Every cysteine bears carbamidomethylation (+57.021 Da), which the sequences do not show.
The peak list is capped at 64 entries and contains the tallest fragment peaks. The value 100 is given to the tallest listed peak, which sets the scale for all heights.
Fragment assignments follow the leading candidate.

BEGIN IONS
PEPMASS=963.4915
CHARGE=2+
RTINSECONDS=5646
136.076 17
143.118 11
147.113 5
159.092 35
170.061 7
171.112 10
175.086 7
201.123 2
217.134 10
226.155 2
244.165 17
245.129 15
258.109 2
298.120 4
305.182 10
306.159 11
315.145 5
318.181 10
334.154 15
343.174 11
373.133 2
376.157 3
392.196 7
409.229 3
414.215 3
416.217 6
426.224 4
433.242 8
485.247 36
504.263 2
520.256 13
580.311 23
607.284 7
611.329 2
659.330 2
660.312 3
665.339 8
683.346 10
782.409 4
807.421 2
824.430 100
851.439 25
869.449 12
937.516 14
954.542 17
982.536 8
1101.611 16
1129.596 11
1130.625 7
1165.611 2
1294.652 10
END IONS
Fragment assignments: 147.113 y1 +K | 305.182 y3 +SA | 433.242 y4 +Q | 580.311 y5 +F | 824.430 y7 +PF | 937.516 y8 +I | 1165.611 y10 +DI | 1294.652 y11 +E | 171.112 b2 +GI | 318.181 b3 +F | 504.263 b4 +W | 201.123 y2-NH3 | 416.217 y4-NH3 | 869.449 y14-H2O^2 | 143.118 a2 | 217.134 int. PF-CO | 245.129 int. PF | 258.109 int. QE | 306.159 int. FW-CO | 315.145 int. WQ | 334.154 int. FW | 373.133 int. QED | 392.196 int. PFF | 520.256 int. PFFQ | 607.284 int. PFFQS | 159.092 W immonium
Putative peptide: GIFWQEDIIPFFQSAK
Certainty: 0.99
Modifications: none; Formula: C94H132N20O24; Cleavages seen: 11 of 15; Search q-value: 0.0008; Species: Arabidopsis thaliana; Measured neutral mass: 1924.968 Da

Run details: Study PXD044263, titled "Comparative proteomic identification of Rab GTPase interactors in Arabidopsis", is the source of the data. organism=Arabidopsis thaliana. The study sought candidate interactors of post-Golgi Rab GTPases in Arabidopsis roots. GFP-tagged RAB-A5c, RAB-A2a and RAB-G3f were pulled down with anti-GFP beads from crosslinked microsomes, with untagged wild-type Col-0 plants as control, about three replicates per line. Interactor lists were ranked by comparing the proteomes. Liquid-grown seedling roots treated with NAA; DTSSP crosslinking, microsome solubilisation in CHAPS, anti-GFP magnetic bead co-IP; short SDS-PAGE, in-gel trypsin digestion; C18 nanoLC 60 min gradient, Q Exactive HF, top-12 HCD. Sample details: strain: Col-0; material: roots; treatment: naphthyl acetic acid; dose: 5 µM; time: 3 days after treatment (17 days growth); medium: 0.3x Murashige and Skoog, 1% sucrose, liquid; extract: anti-GFP co-immunoprecipitation of crosslinked microsomes. Enzyme used for proteolysis: trypsin.